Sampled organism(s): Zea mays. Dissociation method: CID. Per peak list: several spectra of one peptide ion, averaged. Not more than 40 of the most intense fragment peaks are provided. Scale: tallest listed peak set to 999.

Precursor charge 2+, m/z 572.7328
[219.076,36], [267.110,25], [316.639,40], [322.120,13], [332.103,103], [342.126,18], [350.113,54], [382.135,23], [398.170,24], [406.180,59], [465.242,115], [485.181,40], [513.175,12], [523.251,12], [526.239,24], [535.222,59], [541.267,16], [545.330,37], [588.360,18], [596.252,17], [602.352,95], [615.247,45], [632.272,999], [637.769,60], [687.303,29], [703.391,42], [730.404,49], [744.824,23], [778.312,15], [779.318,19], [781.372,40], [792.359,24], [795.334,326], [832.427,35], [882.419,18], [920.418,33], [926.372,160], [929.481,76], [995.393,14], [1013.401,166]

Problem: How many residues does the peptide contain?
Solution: Number of residues: 9.

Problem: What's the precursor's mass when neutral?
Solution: First m/z − 1.00728, then × 2: 1143.451 Da.

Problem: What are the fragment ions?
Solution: 406.18 = y3, 535.22 = y4, 632.27 = y5, 316.64 = y5^2+, 795.33 = y6, 398.17 = y6^2+, 926.37 = y7, 1013.40 = y8, 219.08 = b2, 350.11 = b3, 513.18 = b4, 615.25 = y5-NH3, 778.31 = y6-NH3, 995.39 = y8-H2O, 332.10 = b3-H2O, 322.12 = a3, 485.18 = a4, 382.14 = internal-SMY

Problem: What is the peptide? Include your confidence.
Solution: MSMYPEAC[Carbamidomethyl]R, very high

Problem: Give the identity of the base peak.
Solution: The ion at m/z 632.272 is y5, corresponding to the last 5 residues (PEACR), charge 1+.

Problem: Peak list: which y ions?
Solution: y3, y4, y5, y6, y7 and y8.

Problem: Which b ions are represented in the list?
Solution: b2, b3 and b4.

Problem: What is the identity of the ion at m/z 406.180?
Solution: The peak at m/z 406.180 belongs to y3, i.e. the last 3 residues (ACR), charge 1+.